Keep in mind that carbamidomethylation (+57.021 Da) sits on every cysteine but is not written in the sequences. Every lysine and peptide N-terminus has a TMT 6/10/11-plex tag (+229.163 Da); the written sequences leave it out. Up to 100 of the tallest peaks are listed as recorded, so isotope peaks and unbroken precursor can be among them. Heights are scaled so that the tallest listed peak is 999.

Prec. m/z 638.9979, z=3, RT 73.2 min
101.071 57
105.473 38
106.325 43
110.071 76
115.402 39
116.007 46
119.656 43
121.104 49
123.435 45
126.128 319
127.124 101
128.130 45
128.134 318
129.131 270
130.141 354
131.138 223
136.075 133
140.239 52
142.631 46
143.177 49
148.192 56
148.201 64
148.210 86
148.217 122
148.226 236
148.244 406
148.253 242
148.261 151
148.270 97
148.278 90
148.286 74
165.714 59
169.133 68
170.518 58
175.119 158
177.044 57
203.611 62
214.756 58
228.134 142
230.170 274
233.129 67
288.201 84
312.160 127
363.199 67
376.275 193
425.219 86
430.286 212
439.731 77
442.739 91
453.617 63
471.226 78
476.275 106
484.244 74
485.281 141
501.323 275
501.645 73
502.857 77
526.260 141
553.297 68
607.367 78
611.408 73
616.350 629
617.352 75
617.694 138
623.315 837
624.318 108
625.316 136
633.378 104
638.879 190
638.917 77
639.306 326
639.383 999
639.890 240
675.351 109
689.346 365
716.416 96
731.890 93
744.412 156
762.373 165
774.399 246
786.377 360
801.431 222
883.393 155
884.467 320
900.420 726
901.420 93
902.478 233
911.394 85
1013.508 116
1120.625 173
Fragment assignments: y1 (175.119); y3 (363.199); y4 (526.260); y5 (623.315); y5^2 (312.160); y6 (786.377); y7 (900.420); y8 (1013.508); b2 (430.286); b3 (501.323); b4 (616.350); b5 (744.412); b6 (801.431); b7 (902.478); y7-NH3 (883.393); b7-H2O (884.467); a5 (716.416); int(IN) (228.134); Q immonium (101.071); Y immonium (136.075); intact tag (230.170); reporter (126.128); reporter (127.124); reporter (128.130); reporter (128.134); reporter (129.131); reporter (130.141); reporter (131.138); b4 M+1 (617.352); y5 M+1 (624.318); y7 M+1 (901.420)
Possible identities:
* SLADQGTINYPYSTR - confident, 99%
Share of listed intensity explained: 50%
Protein's organism: Felis catus
Neutral mass: 1913.972 Da
Order taken from the database: S1-L2, S13-T14

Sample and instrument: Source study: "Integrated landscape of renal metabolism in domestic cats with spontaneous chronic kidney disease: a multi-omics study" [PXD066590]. The sample under study is from Felis catus. Experimental condition: material: kidney medulla. The peptides come from proteins digested with trypsin. Note that the instrument was Orbitrap Fusion Lumos.